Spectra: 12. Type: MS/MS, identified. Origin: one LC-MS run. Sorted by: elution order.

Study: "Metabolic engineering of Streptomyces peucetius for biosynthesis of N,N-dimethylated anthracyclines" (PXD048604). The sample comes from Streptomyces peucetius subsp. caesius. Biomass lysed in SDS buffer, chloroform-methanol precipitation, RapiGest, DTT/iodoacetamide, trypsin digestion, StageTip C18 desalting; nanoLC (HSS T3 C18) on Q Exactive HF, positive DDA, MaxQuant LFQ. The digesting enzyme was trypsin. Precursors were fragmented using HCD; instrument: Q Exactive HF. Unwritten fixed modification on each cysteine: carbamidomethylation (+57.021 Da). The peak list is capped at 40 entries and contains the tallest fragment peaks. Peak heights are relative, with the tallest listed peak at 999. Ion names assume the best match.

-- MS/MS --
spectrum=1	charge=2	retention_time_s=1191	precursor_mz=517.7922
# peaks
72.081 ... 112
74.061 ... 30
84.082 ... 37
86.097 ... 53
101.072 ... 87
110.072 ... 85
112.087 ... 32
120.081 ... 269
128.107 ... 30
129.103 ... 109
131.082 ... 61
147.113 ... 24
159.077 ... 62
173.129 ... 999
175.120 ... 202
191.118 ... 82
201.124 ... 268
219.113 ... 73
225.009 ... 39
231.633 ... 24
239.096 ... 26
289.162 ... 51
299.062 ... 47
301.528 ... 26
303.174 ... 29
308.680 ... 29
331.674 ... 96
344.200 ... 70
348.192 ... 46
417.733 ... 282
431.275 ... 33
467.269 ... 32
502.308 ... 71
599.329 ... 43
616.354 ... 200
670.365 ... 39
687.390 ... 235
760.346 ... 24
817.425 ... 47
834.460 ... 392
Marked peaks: 175.120 -> y1, 431.275 -> y3, 502.308 -> y4, 616.354 -> y5, 308.680 -> y5²⁺, 687.390 -> y6, 344.200 -> y6²⁺, 834.460 -> y7, 417.733 -> y7²⁺, 467.269 -> y8²⁺, 201.124 -> b2, 348.192 -> b3, 599.329 -> y5-NH3, 670.365 -> y6-NH3, 817.425 -> y7-NH3, 74.061 -> a1, 173.129 -> a2, 191.118 -> int FA-CO, 219.113 -> int FA, 72.081 -> immonium V, 84.082 -> immonium K-NH3, 101.072 -> immonium Q, 112.087 -> immonium R-NH3, 120.081 -> immonium F
Top hit: TVFANAQKR (confidence 0.99)
Theoretical neutral mass: 1033.5669 Da; Bonds covered: 7 of 8; From protein: Ribonuclease J (rnj, A0ABY6IG02)

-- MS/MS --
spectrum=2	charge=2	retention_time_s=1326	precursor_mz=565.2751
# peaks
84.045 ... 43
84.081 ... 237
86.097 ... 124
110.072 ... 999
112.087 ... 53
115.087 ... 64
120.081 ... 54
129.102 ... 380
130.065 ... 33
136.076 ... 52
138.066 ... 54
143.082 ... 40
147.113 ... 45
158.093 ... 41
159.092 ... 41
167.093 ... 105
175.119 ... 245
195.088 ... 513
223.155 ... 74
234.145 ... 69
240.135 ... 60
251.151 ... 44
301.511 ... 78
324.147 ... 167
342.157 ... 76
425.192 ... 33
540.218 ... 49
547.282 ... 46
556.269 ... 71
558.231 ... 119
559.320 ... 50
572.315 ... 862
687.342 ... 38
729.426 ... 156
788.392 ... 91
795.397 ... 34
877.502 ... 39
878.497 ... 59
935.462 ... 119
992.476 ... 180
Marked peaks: 175.119 -> y1, 572.315 -> y6, 687.342 -> y7, 788.392 -> y8, 935.462 -> y9, 992.476 -> y10, 195.088 -> b2, 342.157 -> b3, 558.231 -> b5, 158.093 -> y1-NH3, 324.147 -> b3-H2O, 425.192 -> b4-H2O, 540.218 -> b5-H2O, 167.093 -> a2, 556.269 -> p-H2O²⁺, 115.087 -> int AA-CO, 143.082 -> int AA, 110.072 -> immonium H, 112.087 -> immonium R-NH3, 120.081 -> immonium F
Top hit: HGFTDPSAAAR (confidence 0.99)
Theoretical neutral mass: 1128.5312 Da; Bonds covered: 6 of 10

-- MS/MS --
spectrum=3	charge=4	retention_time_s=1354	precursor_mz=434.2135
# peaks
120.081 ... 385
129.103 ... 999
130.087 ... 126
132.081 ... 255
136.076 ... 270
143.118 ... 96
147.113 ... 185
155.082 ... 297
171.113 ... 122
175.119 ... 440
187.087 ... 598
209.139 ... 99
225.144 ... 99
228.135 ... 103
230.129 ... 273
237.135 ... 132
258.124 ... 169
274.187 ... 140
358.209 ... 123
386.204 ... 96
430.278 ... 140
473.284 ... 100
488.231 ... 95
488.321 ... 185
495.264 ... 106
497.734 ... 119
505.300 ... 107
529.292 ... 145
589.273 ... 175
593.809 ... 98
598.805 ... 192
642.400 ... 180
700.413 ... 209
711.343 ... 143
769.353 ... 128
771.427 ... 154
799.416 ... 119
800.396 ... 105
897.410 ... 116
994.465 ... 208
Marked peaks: 147.113 -> y1, 358.209 -> y4, 495.264 -> y5, 711.343 -> y7, 897.410 -> y9, 994.465 -> y10, 497.734 -> y10²⁺, 258.124 -> b2, 129.103 -> y1-H2O, 130.087 -> y1-NH3, 230.129 -> a2, 386.204 -> int GAKE
Top hit: AWPGAKEPGESEHGGPK (confidence 0.90)
Theoretical neutral mass: 1732.8169 Da; Bonds covered: 7 of 16; From protein: NADH-quinone oxidoreductase subunit C (OGH68_21435, A0ABY6ICS8)

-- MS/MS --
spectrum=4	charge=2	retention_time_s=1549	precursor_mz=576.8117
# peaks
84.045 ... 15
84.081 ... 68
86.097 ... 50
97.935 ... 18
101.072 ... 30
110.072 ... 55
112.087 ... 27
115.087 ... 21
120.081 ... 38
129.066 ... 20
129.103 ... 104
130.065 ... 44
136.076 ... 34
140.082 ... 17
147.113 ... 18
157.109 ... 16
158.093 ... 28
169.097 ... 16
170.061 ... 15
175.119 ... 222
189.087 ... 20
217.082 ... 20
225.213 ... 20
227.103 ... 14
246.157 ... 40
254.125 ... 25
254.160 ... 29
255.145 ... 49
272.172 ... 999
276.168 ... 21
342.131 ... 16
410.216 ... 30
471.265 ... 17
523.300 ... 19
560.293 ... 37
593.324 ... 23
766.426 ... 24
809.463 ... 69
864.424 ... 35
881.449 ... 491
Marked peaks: 175.119 -> y1, 272.172 -> y2, 766.426 -> b7, 881.449 -> b8, 157.109 -> y1-H2O, 158.093 -> y1-NH3, 254.160 -> y2-H2O, 255.145 -> y2-NH3, 254.125 -> b2-NH3, 410.216 -> b4-NH3, 523.300 -> b5-NH3, 864.424 -> b8-NH3, 227.103 -> int PE, 342.131 -> int PED, 84.045 -> immonium E-H2O, 86.097 -> immonium L/I, 112.087 -> immonium R-NH3
Top hit: NRVGLPEDPR (confidence 0.90)
Theoretical neutral mass: 1151.6047 Da; Bonds covered: 3 of 9

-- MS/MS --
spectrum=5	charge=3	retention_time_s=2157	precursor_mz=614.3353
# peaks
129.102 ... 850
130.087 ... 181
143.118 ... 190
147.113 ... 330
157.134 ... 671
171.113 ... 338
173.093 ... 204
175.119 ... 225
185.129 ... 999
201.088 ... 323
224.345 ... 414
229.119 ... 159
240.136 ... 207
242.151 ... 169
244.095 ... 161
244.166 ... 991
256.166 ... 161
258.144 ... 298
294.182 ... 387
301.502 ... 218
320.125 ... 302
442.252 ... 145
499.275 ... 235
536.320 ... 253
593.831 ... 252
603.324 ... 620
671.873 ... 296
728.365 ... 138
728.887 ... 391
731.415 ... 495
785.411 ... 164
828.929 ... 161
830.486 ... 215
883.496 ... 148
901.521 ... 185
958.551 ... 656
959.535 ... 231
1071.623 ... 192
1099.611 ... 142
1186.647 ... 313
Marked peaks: 175.119 -> y1, 603.324 -> y7, 731.415 -> y8, 830.486 -> y9, 901.521 -> y10, 958.551 -> y11, 1071.623 -> y12, 536.320 -> y12²⁺, 1186.647 -> y13, 593.831 -> y13²⁺, 671.873 -> y15²⁺, 728.887 -> y16²⁺, 828.929 -> y18²⁺, 185.129 -> b2, 256.166 -> b3, 883.496 -> y10-H2O, 442.252 -> y10-H2O²⁺, 157.134 -> a2, 143.118 -> int LG-CO, 171.113 -> int LG, 173.093 -> int AE-CO, 201.088 -> int AE, 229.119 -> int DL, 240.136 -> int TGV-H2O, 242.151 -> int LGA, 244.095 -> int EN, 258.144 -> int TGV
Top hit: LAAENGVDLGAVKGTGVGGR (confidence 0.99)
Theoretical neutral mass: 1839.9803 Da; Bonds covered: 12 of 19

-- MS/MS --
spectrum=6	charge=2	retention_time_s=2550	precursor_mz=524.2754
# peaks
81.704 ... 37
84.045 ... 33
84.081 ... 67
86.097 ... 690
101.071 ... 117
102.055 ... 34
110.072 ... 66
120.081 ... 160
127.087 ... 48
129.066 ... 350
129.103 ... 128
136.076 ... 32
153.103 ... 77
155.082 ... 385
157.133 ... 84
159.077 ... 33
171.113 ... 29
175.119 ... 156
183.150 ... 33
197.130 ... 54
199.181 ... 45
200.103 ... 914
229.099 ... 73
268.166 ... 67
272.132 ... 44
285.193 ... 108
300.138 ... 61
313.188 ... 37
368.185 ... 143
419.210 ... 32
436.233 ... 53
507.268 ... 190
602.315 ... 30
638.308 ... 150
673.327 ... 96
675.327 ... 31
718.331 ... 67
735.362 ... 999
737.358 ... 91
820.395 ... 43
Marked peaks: 175.119 -> y1, 436.233 -> y3, 507.268 -> y4, 638.308 -> y5, 735.362 -> y6, 368.185 -> y6²⁺, 129.066 -> b2, 200.103 -> b3, 313.188 -> b4, 718.331 -> y6-NH3, 101.071 -> a2, 285.193 -> a4, 229.099 -> int PM, 300.138 -> int PMA, 86.097 -> immonium L/I, 120.081 -> immonium F
Top hit: GAALPMAFNR (confidence 0.99)
Theoretical neutral mass: 1046.5331 Da; Bonds covered: 7 of 9; From protein: Geranylgeranyl reductase family protein (OGH68_21175, A0ABY6I9P1)

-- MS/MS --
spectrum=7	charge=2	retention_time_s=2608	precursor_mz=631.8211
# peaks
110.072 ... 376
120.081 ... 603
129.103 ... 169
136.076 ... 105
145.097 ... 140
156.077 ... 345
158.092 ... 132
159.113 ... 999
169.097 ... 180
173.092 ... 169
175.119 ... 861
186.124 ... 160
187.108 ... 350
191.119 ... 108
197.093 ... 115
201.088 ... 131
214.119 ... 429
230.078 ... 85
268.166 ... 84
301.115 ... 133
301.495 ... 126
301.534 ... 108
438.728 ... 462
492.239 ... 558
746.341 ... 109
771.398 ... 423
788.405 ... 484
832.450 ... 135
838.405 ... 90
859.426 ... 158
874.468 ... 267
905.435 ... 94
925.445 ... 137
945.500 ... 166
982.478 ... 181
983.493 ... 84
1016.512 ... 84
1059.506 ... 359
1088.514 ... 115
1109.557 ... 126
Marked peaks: 175.119 -> y1, 492.239 -> y3, 438.728 -> y6²⁺, 187.108 -> b2, 771.398 -> b7, 1088.514 -> b9, 158.092 -> y1-NH3, 746.341 -> y5-NH3, 859.426 -> y6-NH3, 1059.506 -> y8-NH3, 169.097 -> b2-H2O, 159.113 -> a2, 173.092 -> int AE-CO, 201.088 -> int AE
Top hit: SVAELRDWMR (confidence 0.90)
Theoretical neutral mass: 1261.6237 Da; Bonds covered: 4 of 9; From protein: DUF885 domain-containing protein (OGH68_04940, A0ABY6I1W2)

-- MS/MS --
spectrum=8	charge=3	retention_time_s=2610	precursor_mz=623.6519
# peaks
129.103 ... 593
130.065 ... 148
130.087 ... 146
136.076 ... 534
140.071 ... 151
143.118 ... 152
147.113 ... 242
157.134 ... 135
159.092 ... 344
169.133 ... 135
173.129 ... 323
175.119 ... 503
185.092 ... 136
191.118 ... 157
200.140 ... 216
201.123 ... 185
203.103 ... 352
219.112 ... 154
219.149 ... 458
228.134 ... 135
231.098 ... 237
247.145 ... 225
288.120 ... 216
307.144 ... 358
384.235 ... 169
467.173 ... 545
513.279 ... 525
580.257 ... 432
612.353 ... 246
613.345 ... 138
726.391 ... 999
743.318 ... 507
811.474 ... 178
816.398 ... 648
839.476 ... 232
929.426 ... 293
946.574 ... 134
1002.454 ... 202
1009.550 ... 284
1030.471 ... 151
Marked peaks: 147.113 -> y1, 307.144 -> y2, 467.173 -> y3, 580.257 -> y4, 743.318 -> y5, 929.426 -> y7, 1030.471 -> y8, 384.235 -> b3, 513.279 -> b4, 612.353 -> b5, 726.391 -> b6, 839.476 -> b7, 129.103 -> y1-H2O, 130.087 -> y1-NH3, 1009.550 -> b9-H2O, 200.140 -> int VQ-CO, 228.134 -> int VQ, 136.076 -> immonium Y
Top hit: RVQEVNLTSVYLCCK (confidence 0.99)
Theoretical neutral mass: 1867.9284 Da; Bonds covered: 11 of 14; From protein: 3-oxoacyl-ACP reductase (OGH68_06720, A0ABY6I2Y5)

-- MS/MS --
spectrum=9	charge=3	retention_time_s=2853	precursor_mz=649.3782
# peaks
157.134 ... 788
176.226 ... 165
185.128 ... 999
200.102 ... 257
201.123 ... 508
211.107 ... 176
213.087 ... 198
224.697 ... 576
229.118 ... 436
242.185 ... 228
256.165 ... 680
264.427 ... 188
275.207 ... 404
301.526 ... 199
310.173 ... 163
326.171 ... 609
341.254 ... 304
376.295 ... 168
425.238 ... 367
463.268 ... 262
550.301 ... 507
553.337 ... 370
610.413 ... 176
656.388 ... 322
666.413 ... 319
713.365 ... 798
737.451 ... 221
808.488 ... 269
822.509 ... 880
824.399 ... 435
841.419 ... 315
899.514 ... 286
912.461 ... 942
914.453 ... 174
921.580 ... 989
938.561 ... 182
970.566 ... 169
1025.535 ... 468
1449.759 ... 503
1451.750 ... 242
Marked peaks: 275.207 -> y2, 463.268 -> y4, 550.301 -> y5, 713.365 -> y6, 841.419 -> y7, 912.461 -> y8, 1025.535 -> y9, 1449.759 -> y13, 185.128 -> b2, 256.165 -> b3, 822.509 -> b8, 921.580 -> b9, 824.399 -> y7-NH3, 157.134 -> a2, 200.102 -> int AQ, 201.123 -> int DL-CO, 213.087 -> int PD, 229.118 -> int DL, 242.185 -> int LK, 326.171 -> int PDL, 425.238 -> int PDLV
Top hit: IAALKPDLVIAQYSGMKK (confidence 0.99)
Theoretical neutral mass: 1945.1071 Da; Bonds covered: 11 of 17; From protein: Iron-siderophore ABC transporter substrate-binding protein (OGH68_30810, A0ABY6IEI3)

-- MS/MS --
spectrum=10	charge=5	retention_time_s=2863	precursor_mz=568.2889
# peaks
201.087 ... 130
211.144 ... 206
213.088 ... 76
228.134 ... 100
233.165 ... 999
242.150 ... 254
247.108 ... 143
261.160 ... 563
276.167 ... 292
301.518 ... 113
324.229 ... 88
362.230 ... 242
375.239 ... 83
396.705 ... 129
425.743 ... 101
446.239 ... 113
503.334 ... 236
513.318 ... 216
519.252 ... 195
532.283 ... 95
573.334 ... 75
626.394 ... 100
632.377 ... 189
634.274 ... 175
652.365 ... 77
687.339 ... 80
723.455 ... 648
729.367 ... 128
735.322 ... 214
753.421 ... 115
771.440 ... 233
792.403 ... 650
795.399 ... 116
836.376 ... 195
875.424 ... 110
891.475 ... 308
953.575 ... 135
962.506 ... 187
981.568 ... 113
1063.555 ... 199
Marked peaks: 503.334 -> y4, 632.377 -> y5, 792.403 -> y6, 396.705 -> y6²⁺, 891.475 -> y7, 446.239 -> y7²⁺, 962.506 -> y8, 1063.555 -> y9, 532.283 -> y9²⁺, 261.160 -> b2, 233.165 -> a2, 242.150 -> int IQ
Top hit: LFIQYNSDGGHKEWVTAVCESIRK (confidence 0.90)
Theoretical neutral mass: 2836.3966 Da; Bonds covered: 7 of 23

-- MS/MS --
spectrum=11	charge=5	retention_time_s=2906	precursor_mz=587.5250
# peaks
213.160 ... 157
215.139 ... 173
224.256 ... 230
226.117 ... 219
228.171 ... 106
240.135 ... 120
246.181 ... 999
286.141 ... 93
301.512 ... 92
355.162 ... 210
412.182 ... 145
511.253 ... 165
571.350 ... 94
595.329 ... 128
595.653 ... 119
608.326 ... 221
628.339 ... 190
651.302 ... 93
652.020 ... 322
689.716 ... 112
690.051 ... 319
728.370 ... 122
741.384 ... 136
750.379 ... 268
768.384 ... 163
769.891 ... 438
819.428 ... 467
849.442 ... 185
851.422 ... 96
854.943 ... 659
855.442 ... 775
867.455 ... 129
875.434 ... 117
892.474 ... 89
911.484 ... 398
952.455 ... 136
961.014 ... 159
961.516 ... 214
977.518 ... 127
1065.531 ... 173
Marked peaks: 246.181 -> y2, 571.350 -> y5, 892.474 -> y16²⁺, 595.329 -> y16³⁺, 628.339 -> y17³⁺, 977.518 -> y18²⁺, 652.020 -> y18³⁺, 689.716 -> y19³⁺, 768.384 -> b7, 867.455 -> b8, 228.171 -> y2-H2O, 855.442 -> y15-NH3²⁺, 240.135 -> b2-H2O, 651.302 -> b6-H2O, 750.379 -> b7-H2O, 849.442 -> b8-H2O, 213.160 -> int VL, 226.117 -> int PQ, 286.141 -> int EGV, 355.162 -> int PQE, 412.182 -> int PQEG, 511.253 -> int PQEGV
Top hit: EKPQEGVVLAVGPGRFENGERLPLDVK (confidence 0.90)
Theoretical neutral mass: 2932.5771 Da; Bonds covered: 7 of 26; From protein: Co-chaperonin GroES (groES, A0ABY6IA13)

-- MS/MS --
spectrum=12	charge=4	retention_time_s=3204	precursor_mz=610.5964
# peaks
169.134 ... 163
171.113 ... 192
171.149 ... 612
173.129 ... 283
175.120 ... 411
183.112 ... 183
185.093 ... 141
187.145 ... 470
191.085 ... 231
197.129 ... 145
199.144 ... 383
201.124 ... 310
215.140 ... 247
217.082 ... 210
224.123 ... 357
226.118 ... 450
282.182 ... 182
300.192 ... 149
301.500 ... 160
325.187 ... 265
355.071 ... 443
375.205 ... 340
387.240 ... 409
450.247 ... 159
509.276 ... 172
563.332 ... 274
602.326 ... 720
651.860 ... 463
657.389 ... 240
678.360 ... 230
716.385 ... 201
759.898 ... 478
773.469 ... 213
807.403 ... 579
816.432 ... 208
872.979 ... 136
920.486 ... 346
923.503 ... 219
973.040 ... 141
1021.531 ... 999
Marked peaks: 175.120 -> y1, 773.469 -> y7, 387.240 -> y7²⁺, 509.276 -> y9²⁺, 602.326 -> y11²⁺, 651.860 -> y12²⁺, 716.385 -> y13²⁺, 759.898 -> y14²⁺, 816.432 -> y15²⁺, 872.979 -> y16²⁺, 923.503 -> y17²⁺, 973.040 -> y18²⁺, 171.113 -> b2, 325.187 -> int VPQ
Top hit: LGVPQVTLLSEVSVEDGTVKGRR (confidence 0.99)
Theoretical neutral mass: 2438.3493 Da; Bonds covered: 12 of 22